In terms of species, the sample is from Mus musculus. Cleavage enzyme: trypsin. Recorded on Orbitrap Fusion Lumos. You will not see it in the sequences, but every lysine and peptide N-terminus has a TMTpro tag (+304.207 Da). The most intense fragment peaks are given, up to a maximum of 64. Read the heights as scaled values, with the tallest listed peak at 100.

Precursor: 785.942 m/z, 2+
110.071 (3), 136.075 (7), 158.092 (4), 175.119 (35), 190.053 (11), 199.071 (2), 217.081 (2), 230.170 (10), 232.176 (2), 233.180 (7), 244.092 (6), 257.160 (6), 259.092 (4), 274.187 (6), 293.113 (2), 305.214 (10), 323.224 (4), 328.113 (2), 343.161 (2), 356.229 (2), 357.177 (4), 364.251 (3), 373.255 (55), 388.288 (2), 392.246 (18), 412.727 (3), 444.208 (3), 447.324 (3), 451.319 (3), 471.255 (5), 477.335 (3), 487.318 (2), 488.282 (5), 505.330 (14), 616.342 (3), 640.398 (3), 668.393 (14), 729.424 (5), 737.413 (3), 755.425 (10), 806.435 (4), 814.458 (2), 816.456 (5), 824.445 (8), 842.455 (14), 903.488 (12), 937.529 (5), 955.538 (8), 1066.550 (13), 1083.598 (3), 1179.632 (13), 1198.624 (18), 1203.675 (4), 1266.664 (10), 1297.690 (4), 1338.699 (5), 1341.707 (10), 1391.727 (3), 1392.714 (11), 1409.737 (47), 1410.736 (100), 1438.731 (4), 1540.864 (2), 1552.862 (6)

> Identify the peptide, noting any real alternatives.
SLYSSLQDVVR
Posterior probability: 0.99
Competing matches: none close

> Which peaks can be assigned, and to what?
373.255: y3+
175.119: y1+
392.246: b1+
1198.624: b8+
842.455: b5+
505.330: b2+
668.393: b3+
1066.550: y9+
1179.632: y10+
903.488: y8+
305.214: intact tag
755.425: b4+
955.538: b6+
824.445: b5-H2O+
136.075: imm Y
274.187: y2+
257.160: y2-NH3+
244.092: QD internal
937.529: b6-H2O+
816.456: y7+
488.282: y4+
729.424: y6+
471.255: y4-NH3+
158.092: y1-NH3+
1297.690: b9+
357.177: LQD internal
477.335: a2+
1083.598: b7+
616.342: y5+
444.208: SLQD internal
364.251: a1+
737.413: b4-H2O+
640.398: a3+
814.458: a5+
343.161: QDV internal
487.318: b2-H2O+
356.229: y3-NH3+

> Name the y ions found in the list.
y1, y2, y3, y4, y5, y6, y7, y8, y9 and y10.

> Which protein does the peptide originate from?
Annexin A9 (Anxa9, Q9JHQ0), residues 319 to 329.

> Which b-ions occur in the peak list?
b1, b2, b3, b4, b5, b6, b7, b8 and b9.